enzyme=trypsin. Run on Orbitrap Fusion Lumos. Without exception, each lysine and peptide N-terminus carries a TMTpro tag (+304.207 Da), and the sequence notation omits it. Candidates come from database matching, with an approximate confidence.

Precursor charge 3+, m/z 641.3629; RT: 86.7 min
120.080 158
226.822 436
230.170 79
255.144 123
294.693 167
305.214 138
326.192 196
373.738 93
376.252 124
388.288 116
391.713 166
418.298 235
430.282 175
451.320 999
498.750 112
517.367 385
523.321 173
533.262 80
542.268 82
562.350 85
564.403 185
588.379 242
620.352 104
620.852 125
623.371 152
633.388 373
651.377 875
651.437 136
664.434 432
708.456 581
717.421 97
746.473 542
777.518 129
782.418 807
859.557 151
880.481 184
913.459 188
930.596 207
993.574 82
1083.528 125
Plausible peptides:
1. AFQMMTSLGSLK: very high, 99%
PTMs: only the fixed ones
Calculated mass: 1921.0662 Da
Mass error: +0.3 ppm
Explained intensity: 46%
Bond coverage: 9 of 11
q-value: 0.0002
Neutral mass: 1921.067 Da
Fragment ions:
451.320  y1
651.377  b3
782.418  b4
708.456  y4
913.459  b5
564.403  y2
523.321  b2
120.080  immonium F
305.214  intact tag
651.437  y3
1083.528  b7-H2O
376.252  b1